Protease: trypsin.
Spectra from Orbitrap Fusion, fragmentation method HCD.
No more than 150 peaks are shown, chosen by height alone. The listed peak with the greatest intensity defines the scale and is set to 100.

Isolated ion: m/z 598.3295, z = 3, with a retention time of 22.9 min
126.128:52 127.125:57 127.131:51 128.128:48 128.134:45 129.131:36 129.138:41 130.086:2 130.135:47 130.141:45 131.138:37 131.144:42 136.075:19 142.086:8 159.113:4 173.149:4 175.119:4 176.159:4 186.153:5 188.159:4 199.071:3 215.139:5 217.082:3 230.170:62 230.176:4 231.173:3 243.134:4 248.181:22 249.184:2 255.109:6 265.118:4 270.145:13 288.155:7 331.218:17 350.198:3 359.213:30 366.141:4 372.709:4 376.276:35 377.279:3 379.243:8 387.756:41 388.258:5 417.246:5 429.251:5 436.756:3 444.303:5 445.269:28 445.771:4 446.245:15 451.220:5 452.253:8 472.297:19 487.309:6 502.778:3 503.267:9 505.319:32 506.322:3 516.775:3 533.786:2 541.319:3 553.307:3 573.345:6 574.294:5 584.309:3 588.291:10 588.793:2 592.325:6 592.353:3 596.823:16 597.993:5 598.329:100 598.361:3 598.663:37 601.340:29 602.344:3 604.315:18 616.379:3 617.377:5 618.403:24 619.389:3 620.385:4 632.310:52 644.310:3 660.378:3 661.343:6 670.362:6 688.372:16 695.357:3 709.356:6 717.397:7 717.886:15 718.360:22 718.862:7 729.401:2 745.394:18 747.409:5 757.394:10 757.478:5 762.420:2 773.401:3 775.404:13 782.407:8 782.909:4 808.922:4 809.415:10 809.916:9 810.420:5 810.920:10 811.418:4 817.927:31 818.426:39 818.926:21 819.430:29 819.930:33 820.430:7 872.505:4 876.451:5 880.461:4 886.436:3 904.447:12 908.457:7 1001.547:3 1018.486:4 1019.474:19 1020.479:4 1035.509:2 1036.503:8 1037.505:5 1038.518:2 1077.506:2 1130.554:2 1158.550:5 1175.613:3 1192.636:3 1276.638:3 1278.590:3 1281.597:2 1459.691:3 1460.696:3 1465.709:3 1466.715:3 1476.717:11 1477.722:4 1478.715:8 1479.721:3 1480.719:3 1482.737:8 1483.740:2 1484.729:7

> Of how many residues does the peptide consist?
It has 11 residues.

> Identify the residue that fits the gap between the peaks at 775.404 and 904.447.
Subtraction gives 129.043, which matches the residue mass of glutamate (E) (129.043).

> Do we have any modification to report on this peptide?
Yes, a TMT 6/10/11-plex tag on the N-terminus and a TMT 6/10/11-plex tag on K11.

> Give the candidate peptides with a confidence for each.
[+229.1629]-ELESSEDRLEK[+229.1629], 0.99

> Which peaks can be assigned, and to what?
| m/z | ion |
|---|---|
| 126.128 | reporter ion |
| 127.125 | reporter ion |
| 127.131 | reporter ion |
| 128.128 | reporter ion |
| 128.134 | reporter ion |
| 129.131 | reporter ion |
| 129.138 | reporter ion |
| 130.135 | reporter ion |
| 130.141 | reporter ion |
| 131.138 | reporter ion |
| 131.144 | reporter ion |
| 199.071 | int ES-H2O |
| 215.139 | int LE-CO |
| 217.082 | int ES |
| 230.170 | whole tag |
| 231.173 | whole tag M+1 |
| 243.134 | int LE |
| 331.218 | a1 |
| 359.213 | b1 |
| 376.276 | y1 |
| 377.279 | y1 M+1 |
| 379.243 | y4-NH3++ |
| 387.756 | y4++ |
| 388.258 | y4++ M+1 |
| 436.756 | y5-NH3++ |
| 444.303 | a2 |
| 445.269 | y5++ |
| 445.771 | y5++ M+1 |
| 472.297 | b2 |
| 487.309 | y2-H2O |
| 505.319 | y2 |
| 506.322 | y2 M+1 |
| 553.307 | y7++ |
| 573.345 | a3 |
| 588.291 | b8++ |
| 588.793 | b8++ M+1 |
| 592.325 | prec-H2O+++ |
| 598.329 | prec+++ |
| 598.663 | prec+++ M+1 |
| 601.340 | b3 |
| 602.344 | b3 M+1 |
| 618.403 | y3 |
| 660.378 | a4 |
| 661.343 | y9++ |
| 670.362 | b4-H2O |
| 688.372 | b4 |
| 709.356 | b10++ |
| 717.886 | y10++ |
| 747.409 | a5 |
| 757.394 | b5-H2O |
| 757.478 | y4-NH3 |
| 775.404 | b5 |
| 872.505 | y5-NH3 |
| 876.451 | a6 |
| 886.436 | b6-H2O |
| 904.447 | b6 |
| 1001.547 | y6-NH3 |
| 1019.474 | b7 |
| 1020.479 | b7 M+1 |
| 1158.550 | b8-NH3 |
| 1175.613 | y8-NH3 |
| 1192.636 | y8 |